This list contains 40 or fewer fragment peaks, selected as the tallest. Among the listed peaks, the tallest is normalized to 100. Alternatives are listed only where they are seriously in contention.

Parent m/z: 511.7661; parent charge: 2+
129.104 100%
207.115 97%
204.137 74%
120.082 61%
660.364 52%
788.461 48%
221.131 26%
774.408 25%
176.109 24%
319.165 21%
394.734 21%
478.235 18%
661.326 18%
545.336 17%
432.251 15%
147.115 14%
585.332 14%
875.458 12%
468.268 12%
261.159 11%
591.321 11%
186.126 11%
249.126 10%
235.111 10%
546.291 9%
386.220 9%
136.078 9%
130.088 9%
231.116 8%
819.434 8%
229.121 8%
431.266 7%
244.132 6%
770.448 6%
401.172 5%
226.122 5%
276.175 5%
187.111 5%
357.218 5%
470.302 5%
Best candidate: FTLDDGLNK
Probability correct: 99%
Modifications: none | Molecular formula: C45H71N11O16 | Calculated monoisotopic mass: 1021.5080 Da | Explained intensity: 39% | Order not fixed by the main ion series: G6-L7
Fragment matches:
129.104 100% "y1-H2O"
207.115 97% "?"
204.137 74% "?"
120.082 61% "imm. F"
660.364 52% "?"
788.461 48% "?"
221.131 26% "a2"
774.408 25% "y7"
176.109 24% "?"
319.165 21% "?"
394.734 21% "?"
478.235 18% "?"
661.326 18% "y6"
545.336 17% "?"
432.251 15% "?"
147.115 14% "y1"
585.332 14% "?"
875.458 12% "y8"
468.268 12% "?"
261.159 11% "y2"
591.321 11% "?"
186.126 11% "?"
249.126 10% "b2"
235.111 10% "?"
546.291 9% "y5"
386.220 9% "?"
136.078 9% "?"
130.088 9% "y1-NH3"
231.116 8% "b2-H2O"
819.434 8% "?"
229.121 8% "?"
431.266 7% "y4"
244.132 6% "y2-NH3"
770.448 6% "?"
401.172 5% "LDDG internal"
226.122 5% "?"
276.175 5% "?"
187.111 5% "?"
357.218 5% "y3-NH3"
470.302 5% "?"

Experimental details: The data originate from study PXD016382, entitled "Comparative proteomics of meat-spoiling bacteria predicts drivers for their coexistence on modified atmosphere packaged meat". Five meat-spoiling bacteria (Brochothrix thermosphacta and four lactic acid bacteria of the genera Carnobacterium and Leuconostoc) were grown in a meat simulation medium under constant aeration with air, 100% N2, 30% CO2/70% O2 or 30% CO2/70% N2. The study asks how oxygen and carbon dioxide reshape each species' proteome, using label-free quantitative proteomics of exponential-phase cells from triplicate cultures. Conditions of this sample: material: bacterial cells; medium: meat simulation medium; time: exponential growth phase. Digestion was done with trypsin. Instrument: Q Exactive HF-X (fragmentation by HCD).